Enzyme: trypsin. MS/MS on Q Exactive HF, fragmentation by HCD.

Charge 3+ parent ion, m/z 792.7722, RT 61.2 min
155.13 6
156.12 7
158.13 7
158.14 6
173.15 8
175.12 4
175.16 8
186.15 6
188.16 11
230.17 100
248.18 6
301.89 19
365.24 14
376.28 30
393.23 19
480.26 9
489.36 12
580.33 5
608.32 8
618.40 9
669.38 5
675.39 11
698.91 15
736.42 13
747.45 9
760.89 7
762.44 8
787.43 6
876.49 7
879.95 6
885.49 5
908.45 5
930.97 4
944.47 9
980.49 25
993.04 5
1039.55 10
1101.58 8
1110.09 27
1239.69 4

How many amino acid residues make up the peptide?
Residue count: 13.

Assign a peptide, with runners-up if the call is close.
YSQK[TMT6plex]EDK[TMT6plex]YEEEIK[TMT6plex], 0.99

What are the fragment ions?
y1 376.28; y2 489.36; y3 618.40; y4 747.45; y5 876.49; y6 1039.55; y7(2+) 698.91; b4 736.42; b6 980.49; b7(2+) 669.38; b10(2+) 879.95; b11(2+) 944.47; tag ion 230.17

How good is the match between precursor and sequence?
The calculated value is m/z 792.7682, and the resulting error is +5.0 ppm.